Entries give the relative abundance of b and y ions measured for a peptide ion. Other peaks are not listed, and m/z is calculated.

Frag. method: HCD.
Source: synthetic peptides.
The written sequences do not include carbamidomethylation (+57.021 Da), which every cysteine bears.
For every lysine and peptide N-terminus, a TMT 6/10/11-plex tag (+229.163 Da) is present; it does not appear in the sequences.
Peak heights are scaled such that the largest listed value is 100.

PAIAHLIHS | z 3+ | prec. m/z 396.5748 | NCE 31
[106.050:9] (y1);[243.109:33] (y2);[303.672:21] (y5(2+));[327.223:2] (b1);[339.190:8] (y6(2+))
[356.193:13] (y3);[360.224:100] (b5(2+));[398.260:100] (b2);[416.766:51] (b6(2+));[469.277:13] (y4)
[473.308:13] (b7(2+));[511.344:61] (b3);[582.381:61] (b4);[606.336:9] (y5);[677.373:5] (y6)
[719.440:9] (b5);[832.524:3] (b6);[945.608:2] (b7)

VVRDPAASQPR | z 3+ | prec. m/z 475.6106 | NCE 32
[175.119:16] (y1);[272.172:6] (y2);[292.708:7] (b3(2+));[329.239:2] (b1);[350.221:100] (b4(2+))
[363.698:4] (y7(2+));[400.230:2] (y3);[428.307:5] (b2);[434.266:3] (b6(2+));[469.785:6] (b7(2+))
[487.262:11] (y4);[513.301:9] (b8(2+));[548.797:4] (y10(2+));[558.299:21] (y5);[577.330:23] (b9(2+))
[629.337:11] (y6);[699.435:1] (b4);[726.389:89] (y7);[841.416:5] (y8);[1025.594:1] (b8)

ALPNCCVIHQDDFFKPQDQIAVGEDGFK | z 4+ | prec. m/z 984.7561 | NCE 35
[301.207:40] (b1);[376.276:50] (y1);[414.291:62] (b2);[523.344:8] (y2);[580.366:86] (y3)
[625.387:18] (b4);[647.833:26] (b9(2+));[695.393:30] (y4);[711.863:23] (b10(2+));[768.727:25] (b15(3+))
[769.376:27] (b11(2+));[785.418:20] (b5);[824.435:16] (y5);[826.890:22] (b12(2+));[843.764:5] (b17(3+))
[881.457:100] (y6);[882.107:29] (b18(3+));[900.424:15] (b13(2+));[924.793:31] (b19(3+));[927.141:8] (y20(3+))
[945.448:45] (b6);[962.487:27] (b20(3+));[973.958:5] (b14(2+));[980.525:67] (y7);[986.167:22] (b21(3+))
[995.554:13] (y14(2+));[1044.517:65] (b7);[1051.562:54] (y8);[1069.088:8] (y15(2+));[1142.623:17] (y16(2+))
[1152.587:21] (b15(2+));[1157.601:72] (b8);[1164.646:17] (y9);[1200.136:8] (y17(2+));[1257.650:23] (y18(2+))
[1292.705:19] (y10);[1294.660:11] (b9);[1321.679:18] (y19(2+));[1322.656:15] (b18(2+));[1390.208:20] (y20(2+))
[1407.732:11] (y11);[1478.746:7] (b21(2+));[1632.843:19] (y13)

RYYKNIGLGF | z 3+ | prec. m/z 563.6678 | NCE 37
[166.086:48] (y1);[193.639:4] (b1(2+));[223.108:37] (y2);[275.171:2] (b2(2+));[336.192:2] (y3)
[386.271:2] (b1);[489.303:4] (y7(2+));[535.332:6] (b4(2+));[570.834:4] (y8(2+));[592.353:38] (b5(2+))
[648.895:17] (b6(2+));[677.406:100] (b7(2+));[712.398:4] (b3);[733.948:18] (b8(2+));[762.459:16] (b9(2+))
[977.598:2] (y7);[1303.725:2] (y9);[1353.804:3] (b7)

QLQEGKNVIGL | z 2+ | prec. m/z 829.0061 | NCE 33
[302.207:1] (y3);[358.229:37] (b1);[471.313:19] (b2);[571.850:12] (b6(2+));[599.371:13] (b3)
[628.872:45] (b7(2+));[678.406:92] (b8(2+));[728.414:16] (b4);[734.948:100] (b9(2+));[763.459:29] (b10(2+))
[785.435:3] (b5);[872.577:3] (y6);[929.598:12] (y7);[1058.641:6] (y8);[1142.693:1] (b6)
[1186.699:7] (y9);[1256.736:1] (b7);[1299.783:8] (y10)

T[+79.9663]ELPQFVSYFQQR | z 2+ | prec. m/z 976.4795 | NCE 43
[175.119:100] (y1);[303.178:29] (y2);[411.184:42] (b1);[431.236:20] (y3);[540.227:33] (b2)
[578.305:28] (y4);[653.311:36] (b3);[741.368:21] (y5);[828.400:31] (y6);[878.422:13] (b5)
[927.468:34] (y7);[1025.491:3] (b6);[1074.537:29] (y8);[1202.595:10] (y9);[1299.648:74] (y10)
[1412.732:20] (y11);[1541.775:7] (y12)

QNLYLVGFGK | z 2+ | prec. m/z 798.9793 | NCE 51
[358.229:75] (b1);[376.276:10] (y1);[433.297:12] (y2);[472.272:100] (b2);[580.366:4] (y3)
[585.356:41] (b3);[637.387:8] (y4);[736.456:3] (y5);[748.419:19] (b4);[861.503:3] (b5)

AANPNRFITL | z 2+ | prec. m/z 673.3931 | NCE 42
[132.102:4] (y1);[233.150:12] (y2);[301.207:72] (b1);[372.244:32] (b2);[427.246:44] (b6(2+))
[486.287:100] (b3);[500.780:14] (b7(2+));[557.322:9] (b8(2+));[583.340:5] (b4);[607.846:10] (b9(2+))
[649.403:5] (y5);[697.383:13] (b5);[860.499:18] (y7);[974.542:8] (y8);[1045.579:9] (y9)

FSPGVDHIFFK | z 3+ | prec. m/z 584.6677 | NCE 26
[376.276:13] (y1);[460.781:10] (y5(2+));[464.271:3] (b2);[485.253:100] (b7(2+));[518.295:3] (y6(2+))
[523.344:31] (y2);[541.795:49] (b8(2+));[615.329:16] (b9(2+));[618.345:3] (b4);[644.866:2] (y9(2+))
[670.413:97] (y3);[688.864:3] (b10(2+));[717.413:6] (b5);[783.497:22] (y4);[832.440:37] (b6)
[969.499:6] (b7)

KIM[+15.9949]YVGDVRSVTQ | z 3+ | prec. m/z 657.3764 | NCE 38
[147.076:15] (y1);[248.124:20] (y2);[294.218:27] (b1(2+));[350.760:27] (b2(2+));[424.277:12] (b3(2+))
[505.809:7] (b4(2+));[555.343:3] (b5(2+));[583.854:2] (b6(2+));[590.326:3] (y5);[641.367:34] (b7(2+))
[689.394:100] (y6);[690.902:2] (b8(2+));[700.512:2] (b2);[804.421:4] (y7);[812.468:4] (b10(2+))
[861.442:17] (y8);[960.511:10] (y9);[1123.574:7] (y10)

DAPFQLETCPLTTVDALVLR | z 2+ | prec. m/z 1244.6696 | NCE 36
[175.119:24] (y1);[345.197:93] (b1);[416.234:80] (b2);[513.287:19] (b3);[571.393:100] (y5)
[660.355:23] (b4);[686.420:8] (y6);[785.488:5] (y7);[788.414:55] (b5);[886.536:14] (y8)
[901.498:25] (b6);[987.583:17] (y9);[1030.541:31] (b7);[1131.588:15] (b8);[1197.720:54] (y11)
[1291.619:23] (b9);[1357.751:23] (y12);[1458.798:35] (y13);[1587.841:27] (y14);[1700.925:25] (y15)
[1917.947:5] (b15)

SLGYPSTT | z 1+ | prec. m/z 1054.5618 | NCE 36
[221.113:3] (y2);[317.202:38] (b1);[405.198:6] (y4);[430.286:29] (b2);[487.308:100] (b3)
[568.261:1] (y5);[650.371:32] (b4);[747.424:2] (b5);[834.456:3] (b6)

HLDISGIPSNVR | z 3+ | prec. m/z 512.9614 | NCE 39
[175.119:10] (y1);[184.118:2] (b1(2+));[240.660:2] (b2(2+));[274.187:3] (y2);[286.661:20] (y5(2+))
[298.174:46] (b3(2+));[354.716:3] (b4(2+));[367.229:26] (b1);[388.230:4] (y3);[398.232:2] (b5(2+))
[415.230:1] (y8(2+));[426.742:11] (b6(2+));[475.262:22] (y4);[480.313:10] (b2);[572.315:100] (y5)
[595.340:59] (b3);[685.399:2] (y6);[708.424:6] (b4);[742.421:11] (y7);[795.456:7] (b5)
[829.453:12] (y8);[852.478:26] (b6);[942.537:1] (y9);[965.562:2] (b7)